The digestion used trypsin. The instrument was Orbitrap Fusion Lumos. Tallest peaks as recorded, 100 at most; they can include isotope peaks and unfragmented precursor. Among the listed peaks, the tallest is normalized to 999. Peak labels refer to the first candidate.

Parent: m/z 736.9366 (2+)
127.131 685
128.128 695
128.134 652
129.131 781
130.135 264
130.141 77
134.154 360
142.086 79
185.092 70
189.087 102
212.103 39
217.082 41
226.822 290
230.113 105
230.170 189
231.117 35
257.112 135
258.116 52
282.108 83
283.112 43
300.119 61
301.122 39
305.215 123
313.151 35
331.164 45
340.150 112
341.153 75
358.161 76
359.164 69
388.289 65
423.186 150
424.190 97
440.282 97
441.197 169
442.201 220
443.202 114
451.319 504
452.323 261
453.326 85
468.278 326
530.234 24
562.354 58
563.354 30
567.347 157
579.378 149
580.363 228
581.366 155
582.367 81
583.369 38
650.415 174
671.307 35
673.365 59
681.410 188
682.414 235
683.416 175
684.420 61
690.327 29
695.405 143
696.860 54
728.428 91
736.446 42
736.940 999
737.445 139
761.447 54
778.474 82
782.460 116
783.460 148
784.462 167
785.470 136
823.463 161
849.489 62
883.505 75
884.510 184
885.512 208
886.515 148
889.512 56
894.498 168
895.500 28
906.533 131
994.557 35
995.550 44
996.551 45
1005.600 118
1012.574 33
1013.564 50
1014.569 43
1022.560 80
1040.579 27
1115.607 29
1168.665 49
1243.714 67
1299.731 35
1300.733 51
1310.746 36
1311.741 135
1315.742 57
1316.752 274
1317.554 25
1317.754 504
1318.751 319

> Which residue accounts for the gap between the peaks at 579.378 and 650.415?
Here the gap is 71.037, a match for alanine (A) with its residue mass of 71.037.

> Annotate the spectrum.
451.319 -> y1; 579.378 -> y2; 650.415 -> y3; 778.474 -> y4; 906.533 -> y5; 1005.600 -> y6; 468.278 -> b1; 567.347 -> b2; 695.405 -> b3; 823.463 -> b4; 894.498 -> b5; 1022.560 -> b6; 562.354 -> y2-17; 761.447 -> y4-17; 889.512 -> y5-17; 440.282 -> a1; 728.428 -> precursor-17^2; 736.940 -> precursor^2; 305.215 -> cleaved tag; 127.131 -> reporter ion; 128.128 -> reporter ion; 128.134 -> reporter ion; 129.131 -> reporter ion; 130.135 -> reporter ion; 130.141 -> reporter ion; 134.154 -> reporter ion; 452.323 -> y1+i; 453.326 -> y1+2i; 563.354 -> y2-17+i; 737.445 -> precursor^2+i; 895.500 -> b5+i

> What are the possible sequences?
[TMTpro]-YVQQAQK[TMTpro]
Conf.: very high
Competing matches: -

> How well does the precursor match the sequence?
Using the theoretical m/z of 736.9395, one obtains an error of -3.9 ppm.

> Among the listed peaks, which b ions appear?
b1, b2, b3, b4, b5 and b6.

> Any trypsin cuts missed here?
There are none.